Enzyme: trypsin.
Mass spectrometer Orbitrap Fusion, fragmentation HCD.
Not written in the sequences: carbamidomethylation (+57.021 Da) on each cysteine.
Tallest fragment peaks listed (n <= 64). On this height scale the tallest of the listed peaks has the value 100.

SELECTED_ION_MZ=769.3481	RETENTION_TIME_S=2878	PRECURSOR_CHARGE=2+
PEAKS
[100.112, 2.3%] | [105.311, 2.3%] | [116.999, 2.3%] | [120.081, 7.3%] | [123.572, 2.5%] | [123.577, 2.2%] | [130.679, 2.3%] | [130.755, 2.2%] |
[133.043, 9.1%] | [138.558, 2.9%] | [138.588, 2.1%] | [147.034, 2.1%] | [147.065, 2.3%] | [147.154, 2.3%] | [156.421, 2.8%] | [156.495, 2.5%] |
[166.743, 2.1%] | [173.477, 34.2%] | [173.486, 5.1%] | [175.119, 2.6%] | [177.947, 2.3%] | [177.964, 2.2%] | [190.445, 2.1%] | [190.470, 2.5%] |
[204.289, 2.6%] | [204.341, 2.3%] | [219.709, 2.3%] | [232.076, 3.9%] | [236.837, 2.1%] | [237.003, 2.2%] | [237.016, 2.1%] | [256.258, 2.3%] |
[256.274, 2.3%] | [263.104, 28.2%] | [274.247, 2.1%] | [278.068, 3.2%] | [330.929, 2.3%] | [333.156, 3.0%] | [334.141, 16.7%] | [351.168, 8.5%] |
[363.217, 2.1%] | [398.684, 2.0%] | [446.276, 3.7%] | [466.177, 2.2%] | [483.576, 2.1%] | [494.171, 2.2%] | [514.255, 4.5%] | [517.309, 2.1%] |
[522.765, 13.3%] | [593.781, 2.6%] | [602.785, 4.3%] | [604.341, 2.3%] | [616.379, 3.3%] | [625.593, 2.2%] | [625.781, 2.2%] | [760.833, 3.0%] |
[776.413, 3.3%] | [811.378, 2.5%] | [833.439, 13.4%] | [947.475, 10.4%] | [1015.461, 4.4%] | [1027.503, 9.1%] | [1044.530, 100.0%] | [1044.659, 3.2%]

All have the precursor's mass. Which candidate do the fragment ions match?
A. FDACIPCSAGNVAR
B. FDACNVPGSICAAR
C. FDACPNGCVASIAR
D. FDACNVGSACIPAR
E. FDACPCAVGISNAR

Answer: C (FDACPNGCVASIAR). b and y ions matched to peaks: 7 for A, 7 for B, 13 for C, 7 for D and 8 for E.

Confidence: 0.99
Interpreted peaks: 175.119 [y1] | 446.276 [y4] | 517.309 [y5] | 616.379 [y6] | 776.413 [y7] | 833.439 [y8] | 947.475 [y9] | 1044.530 [y10] | 522.765 [y10 2+] | 602.785 [y11 2+] | 263.104 [b2] | 334.141 [b3] | 494.171 [b4] | 1027.503 [y10-NH3] | 514.255 [y10-NH3 2+] | 593.781 [y11-H2O 2+] | 466.177 [a4] | 760.833 [precursor-NH3 2+] | 232.076 [internal AC] | 120.081 [immonium F] | 133.043 [immonium C(cam)]